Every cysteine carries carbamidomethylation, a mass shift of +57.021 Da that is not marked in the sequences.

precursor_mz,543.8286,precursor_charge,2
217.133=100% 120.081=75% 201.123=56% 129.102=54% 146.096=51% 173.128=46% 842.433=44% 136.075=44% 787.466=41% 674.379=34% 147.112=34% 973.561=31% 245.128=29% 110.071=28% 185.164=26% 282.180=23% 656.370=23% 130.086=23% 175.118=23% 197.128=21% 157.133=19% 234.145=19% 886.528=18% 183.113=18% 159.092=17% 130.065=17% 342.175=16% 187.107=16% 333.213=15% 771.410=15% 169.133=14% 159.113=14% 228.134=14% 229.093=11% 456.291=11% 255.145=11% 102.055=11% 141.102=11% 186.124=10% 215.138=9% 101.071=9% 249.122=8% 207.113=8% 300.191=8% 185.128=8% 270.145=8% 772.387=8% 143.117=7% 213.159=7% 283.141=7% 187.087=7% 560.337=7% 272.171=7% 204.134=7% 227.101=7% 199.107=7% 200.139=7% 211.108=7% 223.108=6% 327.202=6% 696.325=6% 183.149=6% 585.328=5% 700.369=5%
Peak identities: 147.112 (y1 +K), 234.145 (y2 +S), 333.213 (y3 +V), 560.337 (y5 +NI), 674.379 (y6 +N), 787.466 (y7 +L), 886.528 (y8 +V), 973.561 (y9 +S), 201.123 (b2 +IS), 300.191 (b3 +V), 129.102 (y1-18), 130.086 (y1-17), 656.370 (y6-18), 183.113 (b2-18), 282.180 (b3-18), 173.128 (a2), 327.202 (int VLN), 342.175 (int LNN)
ID: ISVLNNIVSK
Probability: 0.99
Alternatives: none in contention
Modified residues: none; Chemical formula: C48H87N13O15; Calculated mass: 1085.6445 Da; Explained intensity: 38%; Bonds covered: 8 of 9; Protein match: Uso1 protein (DASC09_013160, A0AAV5QHA1); Residues: 967-976; Measured neutral mass: 1085.643 Da; Order taken from the database: N6-I7

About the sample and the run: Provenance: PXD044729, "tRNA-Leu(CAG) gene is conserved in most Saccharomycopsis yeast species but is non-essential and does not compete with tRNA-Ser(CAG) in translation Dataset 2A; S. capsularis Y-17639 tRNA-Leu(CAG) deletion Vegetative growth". The sample derives from Saccharomycopsis capsularis. Sample details: strain: NRRL Y-17639; genotype: tRNA-Leu(CAG) deletion; material: cells; medium: YPD agar; time: 3 days vegetative growth. The peptides result from digestion with trypsin. Acquisition was done on Q Exactive. Note that fragments of known charge are reported as if singly charged.